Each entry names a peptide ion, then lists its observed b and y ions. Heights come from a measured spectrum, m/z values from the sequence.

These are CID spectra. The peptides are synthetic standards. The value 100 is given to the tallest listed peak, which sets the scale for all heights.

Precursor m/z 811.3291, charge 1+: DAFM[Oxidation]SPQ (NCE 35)
ion at 244.129, 14 <y2>
ion at 331.161, 17 <y3>
ion at 334.140, 3 <b3>
ion at 478.197, 13 <y4>
ion at 481.175, 12 <b4>
ion at 568.207, 100 <b5>
ion at 625.265, 19 <y5>
ion at 665.260, 10 <b6>
ion at 696.302, 8 <y6>

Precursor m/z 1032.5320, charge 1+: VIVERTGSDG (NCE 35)
ion at 592.269, 8 <y6>
ion at 597.372, 4 <b5>
ion at 842.473, 1 <b8>
ion at 957.500, 100 <b9>

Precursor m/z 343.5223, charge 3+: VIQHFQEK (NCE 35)
ion at 147.113, 3 <y1>
ion at 213.160, 15 <b2>
ion at 239.642, 1 <b4^2>
ion at 276.155, 3 <y2>
ion at 404.214, 3 <y3>
ion at 408.704, 61 <y6^2>
ion at 441.727, 3 <b7^2>
ion at 465.246, 100 <y7^2>
ion at 551.282, 4 <y4>
ion at 688.341, 3 <y5>

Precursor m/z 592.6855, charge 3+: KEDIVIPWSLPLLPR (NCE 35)
ion at 175.119, 3 <y1>
ion at 272.172, 21 <y2>
ion at 298.200, 100 <y5^2>
ion at 354.742, 14 <y6^2>
ion at 385.256, 18 <y3>
ion at 398.258, 8 <y7^2>
ion at 486.256, 8 <b4>
ion at 491.298, 8 <y8^2>
ion at 498.340, 17 <y4>
ion at 534.790, 43 <b9^2>
ion at 539.824, 60 <y9^2>
ion at 585.324, 19 <b5>
ion at 595.393, 4 <y5>
ion at 596.366, 3 <y10^2>
ion at 639.858, 8 <b11^2>
ion at 696.400, 14 <b12^2>
ion at 698.408, 62 <b6>
ion at 708.477, 10 <y6>
ion at 752.942, 18 <b13^2>
ion at 795.461, 15 <b7>
ion at 981.540, 12 <b8>
ion at 1068.572, 21 <b9>
ion at 1078.641, 1 <y9>
ion at 1181.656, 31 <b10>

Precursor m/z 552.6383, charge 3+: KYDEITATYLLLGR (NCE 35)
ion at 175.119, 2 <y1>
ion at 229.658, 2 <y4^2>
ion at 232.140, 41 <y2>
ion at 286.200, 3 <y5^2>
ion at 345.224, 62 <y3>
ion at 367.732, 4 <y6^2>
ion at 375.687, 1 <b6^2>
ion at 411.206, 1 <b7^2>
ion at 418.255, 6 <y7^2>
ion at 453.774, 2 <y8^2>
ion at 458.309, 62 <y4>
ion at 461.729, 9 <b8^2>
ion at 504.298, 2 <y9^2>
ion at 536.235, 4 <b4>
ion at 543.261, 16 <b9^2>
ion at 571.393, 40 <y5>
ion at 599.803, 30 <b10^2>
ion at 649.319, 9 <b5>
ion at 656.345, 44 <b11^2>
ion at 712.887, 100 <b12^2>
ion at 734.456, 9 <y6>
ion at 741.398, 9 <b13^2>
ion at 750.367, 4 <b6>
ion at 764.406, 2 <y13^2>
ion at 821.404, 7 <b7>
ion at 835.504, 4 <y7>
ion at 906.541, 1 <y8>
ion at 922.452, 6 <b8>
ion at 1085.515, 9 <b9>
ion at 1198.599, 5 <b10>
ion at 1311.683, 4 <b11>

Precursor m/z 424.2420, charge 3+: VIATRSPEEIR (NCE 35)
ion at 213.160, 9 <b2>
ion at 494.265, 3 <y8^2>
ion at 529.783, 100 <y9^2>
ion at 586.325, 4 <y10^2>

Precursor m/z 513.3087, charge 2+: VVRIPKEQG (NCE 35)
ion at 199.144, 7 <b2>
ion at 204.098, 14 <y2>
ion at 234.668, 2 <b4^2>
ion at 283.195, 2 <b5^2>
ion at 333.140, 7 <y3>
ion at 347.242, 7 <b6^2>
ion at 355.245, 48 <b3>
ion at 411.763, 15 <b7^2>
ion at 414.240, 12 <y7^2>
ion at 461.235, 26 <y4>
ion at 463.775, 16 <y8^2>
ion at 468.329, 82 <b4>
ion at 475.793, 53 <b8^2>
ion at 558.288, 46 <y5>
ion at 565.382, 9 <b5>
ion at 671.372, 16 <y6>
ion at 693.477, 100 <b6>
ion at 822.520, 65 <b7>
ion at 827.473, 16 <y7>
ion at 926.542, 3 <y8>

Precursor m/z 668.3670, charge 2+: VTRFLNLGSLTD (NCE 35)
ion at 235.092, 18 <y2>
ion at 348.177, 5 <y3>
ion at 357.224, 7 <b3>
ion at 422.756, 1 <b7^2>
ion at 435.209, 2 <y4>
ion at 451.266, 2 <b8^2>
ion at 492.230, 19 <y5>
ion at 494.782, 7 <b9^2>
ion at 504.293, 6 <b4>
ion at 551.324, 22 <b10^2>
ion at 568.309, 7 <y10^2>
ion at 601.848, 100 <b11^2>
ion at 605.314, 27 <y6>
ion at 617.377, 36 <b5>
ion at 618.833, 18 <y11^2>
ion at 719.357, 18 <y7>
ion at 731.420, 26 <b6>
ion at 832.441, 4 <y8>
ion at 844.504, 51 <b7>
ion at 901.525, 15 <b8>
ion at 979.509, 10 <y9>
ion at 988.557, 29 <b9>
ion at 1101.641, 55 <b10>
ion at 1135.611, 4 <y10>

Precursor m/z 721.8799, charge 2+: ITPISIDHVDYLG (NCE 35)
ion at 352.187, 2 <y3>
ion at 425.276, 1 <b4>
ion at 512.308, 1 <b5>
ion at 566.282, 1 <y5>
ion at 614.814, 88 <y11^2>
ion at 625.392, 3 <b6>
ion at 627.822, 100 <b11^2>
ion at 665.338, 4 <y12^2>
ion at 684.364, 80 <b12^2>
ion at 703.341, 12 <y6>
ion at 818.368, 4 <y7>
ion at 877.478, 2 <b8>
ion at 931.452, 4 <y8>
ion at 976.546, 2 <b9>
ion at 1018.484, 7 <y9>
ion at 1091.573, 7 <b10>
ion at 1228.621, 11 <y11>
ion at 1254.636, 20 <b11>

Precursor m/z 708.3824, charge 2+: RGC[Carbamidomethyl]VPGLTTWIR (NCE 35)
ion at 288.203, 7 <y2>
ion at 314.155, 1 <b6^2>
ion at 370.697, 2 <b7^2>
ion at 374.160, 7 <b3>
ion at 472.272, 4 <y8^2>
ion at 473.229, 30 <b4>
ion at 474.282, 12 <y3>
ion at 564.785, 2 <b10^2>
ion at 570.282, 2 <b5>
ion at 575.330, 8 <y4>
ion at 621.327, 2 <b11^2>
ion at 627.303, 12 <b6>
ion at 676.378, 15 <y5>
ion at 740.387, 20 <b7>
ion at 789.462, 3 <y6>
ion at 841.435, 22 <b8>
ion at 846.483, 4 <y7>
ion at 942.483, 50 <b9>
ion at 943.536, 100 <y8>
ion at 1042.604, 17 <y9>
ion at 1128.562, 41 <b10>
ion at 1202.635, 12 <y10>
ion at 1241.646, 55 <b11>
ion at 1259.656, 39 <y11>

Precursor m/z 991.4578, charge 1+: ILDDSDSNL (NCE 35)
ion at 333.177, 2 <y3>
ion at 342.202, 4 <b3>
ion at 448.204, 2 <y4>
ion at 457.229, 12 <b4>
ion at 535.236, 9 <y5>
ion at 544.261, 22 <b5>
ion at 650.263, 11 <y6>
ion at 659.288, 51 <b6>
ion at 746.320, 58 <b7>
ion at 765.290, 24 <y7>
ion at 860.363, 100 <b8>
ion at 878.374, 14 <y8>

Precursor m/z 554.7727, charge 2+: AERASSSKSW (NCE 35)
ion at 205.097, 10 <y1>
ion at 292.129, 34 <y2>
ion at 357.188, 4 <b3>
ion at 409.212, 12 <b8^2>
ion at 420.224, 5 <y3>
ion at 428.225, 2 <b4>
ion at 452.728, 100 <b9^2>
ion at 454.733, 17 <y8^2>
ion at 507.256, 3 <y4>
ion at 515.257, 6 <b5>
ion at 519.254, 1 <y9^2>
ion at 594.288, 2 <y5>
ion at 602.289, 8 <b6>
ion at 681.320, 1 <y6>
ion at 689.321, 25 <b7>
ion at 752.357, 3 <y7>
ion at 817.416, 98 <b8>
ion at 904.448, 6 <b9>
ion at 908.458, 2 <y8>